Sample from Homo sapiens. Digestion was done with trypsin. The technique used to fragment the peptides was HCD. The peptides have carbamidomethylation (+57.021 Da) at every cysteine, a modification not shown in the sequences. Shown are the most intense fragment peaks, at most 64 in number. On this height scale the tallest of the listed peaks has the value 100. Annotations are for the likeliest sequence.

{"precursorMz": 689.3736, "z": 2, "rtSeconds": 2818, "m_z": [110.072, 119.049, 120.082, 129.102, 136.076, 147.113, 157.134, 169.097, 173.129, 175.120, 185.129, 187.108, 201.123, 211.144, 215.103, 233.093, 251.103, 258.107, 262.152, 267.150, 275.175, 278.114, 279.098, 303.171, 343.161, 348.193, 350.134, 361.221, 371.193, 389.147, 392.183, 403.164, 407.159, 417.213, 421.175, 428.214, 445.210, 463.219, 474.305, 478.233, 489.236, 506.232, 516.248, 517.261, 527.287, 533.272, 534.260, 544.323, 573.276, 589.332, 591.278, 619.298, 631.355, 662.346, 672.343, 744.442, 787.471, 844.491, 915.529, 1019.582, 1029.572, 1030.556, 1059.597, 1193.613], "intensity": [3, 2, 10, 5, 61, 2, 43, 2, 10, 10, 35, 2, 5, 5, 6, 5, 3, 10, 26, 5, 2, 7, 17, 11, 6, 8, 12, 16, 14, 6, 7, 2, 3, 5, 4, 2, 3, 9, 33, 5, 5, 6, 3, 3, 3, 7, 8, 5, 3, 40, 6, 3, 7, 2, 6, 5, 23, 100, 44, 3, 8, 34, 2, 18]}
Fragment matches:
136.076  imm. Y
157.134  a2
169.097  internal VS-H2O
175.120  y1
185.129  b2
187.108  internal VS
215.103  internal VD
251.103  internal YN(+0.98)-CO
262.152  y2
279.098  internal YN(+0.98)
343.161  internal N(+0.98)AGV
348.193  b3
350.134  internal YN(+0.98)A
361.221  y3
371.193  internal GVVD
392.183  internal LYN(+0.98)
407.159  internal YN(+0.98)AG
445.210  b4-H2O
463.219  b4
474.305  y4
516.248  b5-H2O
534.260  b5
589.332  y5
591.278  b6
672.343  b7-H2O
787.471  y7
844.491  y8
915.529  y9
1030.556  y10
1193.613  y11
Best hit: ALYN(+0.98)AGVVDLVSR, 0.99
Mods: deamidation on N4
Molecular formula: C61H100N16O20
Calculated monoisotopic mass: 1376.7300 Da
Precursor error: +1.9 ppm
Intensity explained: 78%
From protein: E3 ubiquitin-protein ligase MYLIP (MYLIP, Q8WY64)
Position in protein: 329-341
Taxon: Homo sapiens